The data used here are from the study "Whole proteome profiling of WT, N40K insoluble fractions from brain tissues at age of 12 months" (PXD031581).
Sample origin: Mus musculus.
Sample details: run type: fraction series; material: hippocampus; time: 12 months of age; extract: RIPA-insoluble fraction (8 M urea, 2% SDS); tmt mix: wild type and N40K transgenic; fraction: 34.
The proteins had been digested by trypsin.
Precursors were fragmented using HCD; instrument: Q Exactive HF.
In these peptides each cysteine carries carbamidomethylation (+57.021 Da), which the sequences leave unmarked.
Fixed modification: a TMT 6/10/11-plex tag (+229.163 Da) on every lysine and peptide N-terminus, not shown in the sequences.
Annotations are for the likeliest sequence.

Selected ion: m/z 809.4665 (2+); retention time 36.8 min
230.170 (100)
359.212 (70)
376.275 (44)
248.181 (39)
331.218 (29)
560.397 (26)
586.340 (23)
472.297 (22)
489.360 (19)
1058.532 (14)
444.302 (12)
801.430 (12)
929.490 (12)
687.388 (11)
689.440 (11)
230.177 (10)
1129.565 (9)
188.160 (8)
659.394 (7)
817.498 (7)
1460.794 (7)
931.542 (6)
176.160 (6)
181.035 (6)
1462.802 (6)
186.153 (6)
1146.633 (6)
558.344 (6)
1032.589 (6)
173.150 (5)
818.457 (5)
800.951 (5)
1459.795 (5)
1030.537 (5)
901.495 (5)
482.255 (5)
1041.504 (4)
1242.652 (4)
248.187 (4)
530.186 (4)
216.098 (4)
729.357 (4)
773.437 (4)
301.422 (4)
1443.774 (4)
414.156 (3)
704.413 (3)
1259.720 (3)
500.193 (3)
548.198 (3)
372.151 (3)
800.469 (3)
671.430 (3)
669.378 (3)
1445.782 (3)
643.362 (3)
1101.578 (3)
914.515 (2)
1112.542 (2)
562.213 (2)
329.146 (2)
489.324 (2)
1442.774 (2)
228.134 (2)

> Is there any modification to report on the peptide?
No, none to report.

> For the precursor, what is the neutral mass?
1616.918 Da, from (m/z − 1.00728) × 2.

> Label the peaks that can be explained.
376.275 y1 +K
489.360 y2 +L
560.397 y3 +A
689.440 y4 +E
817.498 y5 +Q
931.542 y6 +N
1032.589 y7 +T
1146.633 y8 +N
1259.720 y9 +I
359.212 b1 +E
472.297 b2 +I
586.340 b3 +N
687.388 b4 +T
801.430 b5 +N
929.490 b6 +Q
1058.532 b7 +E
1129.565 b8 +A
1242.652 b9 +L
671.430 y4-H2O
914.515 y6-NH3
669.378 b4-H2O
1041.504 b7-NH3
1112.542 b8-NH3
331.218 a1
444.302 a2
558.344 a3
659.394 a4
773.437 a5
901.495 a6
1030.537 a7
1101.578 a8
800.951 p-NH3++
216.098 int(NT)
228.134 int(IN)
329.146 int(QEA)
372.151 int(NQE)
230.170 tag ion

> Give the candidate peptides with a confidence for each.
  EINTNQEALK (99%)

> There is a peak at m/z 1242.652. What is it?
m/z 1242.652: b9, the first 9 residues (EINTNQEAL), charge 1+.

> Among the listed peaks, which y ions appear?
y1, y2, y3, y4, y5, y6, y7, y8 and y9.

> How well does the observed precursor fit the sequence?
The calculated m/z is 809.4642, so the error is +2.8 ppm.

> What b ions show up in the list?
b1, b2, b3, b4, b5, b6, b7, b8 and b9.